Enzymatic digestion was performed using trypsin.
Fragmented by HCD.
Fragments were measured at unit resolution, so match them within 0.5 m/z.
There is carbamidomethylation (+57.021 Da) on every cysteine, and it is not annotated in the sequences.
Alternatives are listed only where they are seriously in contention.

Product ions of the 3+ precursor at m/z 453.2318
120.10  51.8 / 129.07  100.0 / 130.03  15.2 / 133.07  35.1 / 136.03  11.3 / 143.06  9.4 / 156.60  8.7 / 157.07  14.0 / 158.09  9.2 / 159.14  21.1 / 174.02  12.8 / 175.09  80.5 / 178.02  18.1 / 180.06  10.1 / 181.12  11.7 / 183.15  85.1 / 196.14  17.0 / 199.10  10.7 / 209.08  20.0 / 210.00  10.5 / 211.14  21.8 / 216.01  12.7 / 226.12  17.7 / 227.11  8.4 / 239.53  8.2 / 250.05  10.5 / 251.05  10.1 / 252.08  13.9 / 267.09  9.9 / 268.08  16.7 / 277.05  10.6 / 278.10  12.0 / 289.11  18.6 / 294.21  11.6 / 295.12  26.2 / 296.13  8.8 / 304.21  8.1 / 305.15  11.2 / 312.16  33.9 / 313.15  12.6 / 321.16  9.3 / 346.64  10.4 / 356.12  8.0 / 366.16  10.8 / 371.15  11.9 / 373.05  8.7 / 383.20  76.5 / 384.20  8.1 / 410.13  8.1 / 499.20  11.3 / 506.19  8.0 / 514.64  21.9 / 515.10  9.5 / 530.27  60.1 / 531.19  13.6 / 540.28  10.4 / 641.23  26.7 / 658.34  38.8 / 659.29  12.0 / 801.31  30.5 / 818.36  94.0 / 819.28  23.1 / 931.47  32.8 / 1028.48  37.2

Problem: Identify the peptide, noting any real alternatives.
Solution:
#1 NSKPICQFAHR: confident

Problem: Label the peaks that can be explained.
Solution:
* 175.09 = y1
* 312.16 = y2
* 383.20 = y3
* 530.27 = y4
* 658.34 = y5
* 818.36 = y6
* 931.47 = y7
* 1028.48 = y8
* 540.28 = b5
* 295.12 = y2-17
* 366.16 = y3-17
* 506.19 = y8-17^2
* 174.02 = a2
* 156.60 = y2^2 or b3-18^2
* 410.13 = y6^2 or b4-17
* 514.64 = y8^2 or b9-18^2
* 120.10 = F immonium
* 384.20 = y3 M+1
* 531.19 = y4 M+1
* 659.29 = y5 M+1
* 819.28 = y6 M+1

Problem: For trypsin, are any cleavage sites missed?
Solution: None were missed.

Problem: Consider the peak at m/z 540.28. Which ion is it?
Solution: Peak at m/z 540.28, assigned b5: the first 5 residues (NSKPI), charge 1+.